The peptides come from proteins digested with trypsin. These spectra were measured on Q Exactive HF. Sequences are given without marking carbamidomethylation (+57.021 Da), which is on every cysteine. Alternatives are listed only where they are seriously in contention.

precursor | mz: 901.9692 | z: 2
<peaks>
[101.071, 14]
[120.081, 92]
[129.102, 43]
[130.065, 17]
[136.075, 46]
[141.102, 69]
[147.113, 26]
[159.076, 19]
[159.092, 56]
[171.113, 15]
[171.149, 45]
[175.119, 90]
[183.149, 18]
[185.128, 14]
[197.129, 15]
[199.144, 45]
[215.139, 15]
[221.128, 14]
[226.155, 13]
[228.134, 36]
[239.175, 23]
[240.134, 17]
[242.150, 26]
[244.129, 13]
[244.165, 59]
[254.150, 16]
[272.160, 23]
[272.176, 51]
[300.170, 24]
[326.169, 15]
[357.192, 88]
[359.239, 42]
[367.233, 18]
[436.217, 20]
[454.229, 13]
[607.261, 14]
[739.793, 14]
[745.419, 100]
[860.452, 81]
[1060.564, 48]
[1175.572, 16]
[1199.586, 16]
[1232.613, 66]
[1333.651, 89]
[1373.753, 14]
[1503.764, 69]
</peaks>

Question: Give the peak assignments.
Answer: internal TG (159.076), W immonium (159.092), internal GL (171.113), y_1 (175.119), internal AL (185.128), internal LT-H2O (197.129), internal LT (215.139), internal GLT-H2O (254.150), internal GLT (272.160), a_2 (272.176), b_2 (300.170), b_3 (357.192), y_3 (359.239), y_7 (745.419), y_8 (860.452), y_10 (1060.564), y_12 (1232.613), y_13 (1333.651), y_15 (1503.764)

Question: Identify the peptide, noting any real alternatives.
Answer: IWGLTGDSLN[Deamidated]GLTDALR 99%

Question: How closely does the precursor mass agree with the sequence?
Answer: From the calculated m/z, 901.9678, an error of +1.6 ppm follows.

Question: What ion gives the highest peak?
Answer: You are looking at y_7 at m/z 745.419, which corresponds to the last 7 residues (GLTDALR), charge 1+.